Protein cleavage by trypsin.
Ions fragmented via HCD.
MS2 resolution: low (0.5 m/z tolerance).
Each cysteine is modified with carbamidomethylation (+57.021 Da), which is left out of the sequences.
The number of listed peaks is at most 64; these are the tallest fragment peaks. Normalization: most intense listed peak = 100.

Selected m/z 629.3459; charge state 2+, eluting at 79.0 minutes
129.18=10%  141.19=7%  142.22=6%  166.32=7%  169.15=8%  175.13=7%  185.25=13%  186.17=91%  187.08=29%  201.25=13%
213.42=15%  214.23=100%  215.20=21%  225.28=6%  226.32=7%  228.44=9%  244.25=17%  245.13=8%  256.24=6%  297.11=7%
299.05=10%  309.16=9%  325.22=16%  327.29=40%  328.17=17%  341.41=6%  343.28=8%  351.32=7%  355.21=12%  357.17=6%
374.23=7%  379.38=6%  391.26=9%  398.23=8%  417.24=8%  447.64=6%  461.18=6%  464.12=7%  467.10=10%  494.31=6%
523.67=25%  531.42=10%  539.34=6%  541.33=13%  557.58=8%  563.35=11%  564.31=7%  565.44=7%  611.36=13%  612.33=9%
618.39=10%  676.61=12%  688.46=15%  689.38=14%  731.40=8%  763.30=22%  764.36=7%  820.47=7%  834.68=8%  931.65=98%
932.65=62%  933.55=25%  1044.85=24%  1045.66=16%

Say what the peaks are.
244.25 -> y_2, 391.26 -> y_3, 563.35 -> y_5, 676.61 -> y_6, 763.30 -> y_7, 834.68 -> y_8, 931.65 -> y_9, 1044.85 -> y_10, 214.23 -> b_2, 327.29 -> b_3, 129.18 -> y_1-18, 226.32 -> y_2-18, 374.23 -> y_3-17, 309.16 -> b_3-18, 186.17 -> a_2, 764.36 -> y_7+i, 932.65 -> y_9+i, 1045.66 -> y_10+i

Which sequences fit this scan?
NVIPASLGDFPK (prob. 0.99)